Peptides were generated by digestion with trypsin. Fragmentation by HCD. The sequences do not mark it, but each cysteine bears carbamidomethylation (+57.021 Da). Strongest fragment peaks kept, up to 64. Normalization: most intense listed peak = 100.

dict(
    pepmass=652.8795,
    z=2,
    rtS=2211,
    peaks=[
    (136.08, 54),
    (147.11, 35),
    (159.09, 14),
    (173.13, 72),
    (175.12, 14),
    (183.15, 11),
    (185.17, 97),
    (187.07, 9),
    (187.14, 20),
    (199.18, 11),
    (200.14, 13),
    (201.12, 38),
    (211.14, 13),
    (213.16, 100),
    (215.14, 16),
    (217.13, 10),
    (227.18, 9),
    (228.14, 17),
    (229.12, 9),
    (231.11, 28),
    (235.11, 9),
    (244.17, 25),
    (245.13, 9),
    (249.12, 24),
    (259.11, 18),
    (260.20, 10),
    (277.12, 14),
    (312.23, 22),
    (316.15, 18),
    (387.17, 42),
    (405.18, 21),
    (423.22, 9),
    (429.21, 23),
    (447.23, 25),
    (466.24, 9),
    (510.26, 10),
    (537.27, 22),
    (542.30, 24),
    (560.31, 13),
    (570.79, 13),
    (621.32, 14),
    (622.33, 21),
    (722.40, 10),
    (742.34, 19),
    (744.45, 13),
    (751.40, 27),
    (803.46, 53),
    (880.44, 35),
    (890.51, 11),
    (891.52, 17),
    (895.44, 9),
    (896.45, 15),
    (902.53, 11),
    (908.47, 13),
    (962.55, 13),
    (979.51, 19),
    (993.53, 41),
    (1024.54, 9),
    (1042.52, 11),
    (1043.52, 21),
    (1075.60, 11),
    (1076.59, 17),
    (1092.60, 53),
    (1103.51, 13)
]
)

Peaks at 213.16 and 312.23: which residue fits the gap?
Gap 99.07: valine (V), residue mass 99.07.

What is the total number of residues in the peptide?
Number of residues: 11.

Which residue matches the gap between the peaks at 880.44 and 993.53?
The separation is 113.09, consistent with leucine or isoleucine (L/I) at residue mass 113.08.

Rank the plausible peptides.
#1 VLVLETLNFEK, 99%

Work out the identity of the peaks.
m/z 147.11: y1
m/z 185.17: a2
m/z 213.16: b2
m/z 312.23: b3
m/z 423.22: y3
m/z 537.27: y4
m/z 751.40: y6
m/z 880.44: y7
m/z 993.53: y8
m/z 1092.60: y9

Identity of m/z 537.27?
Identity of m/z 537.27: y4 - the last 4 residues (NFEK), charge 1+.

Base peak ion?
m/z 213.16 is b2: the first 2 residues (VL), charge 1+.

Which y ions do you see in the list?
y1, y3, y4, y6, y7, y8 and y9.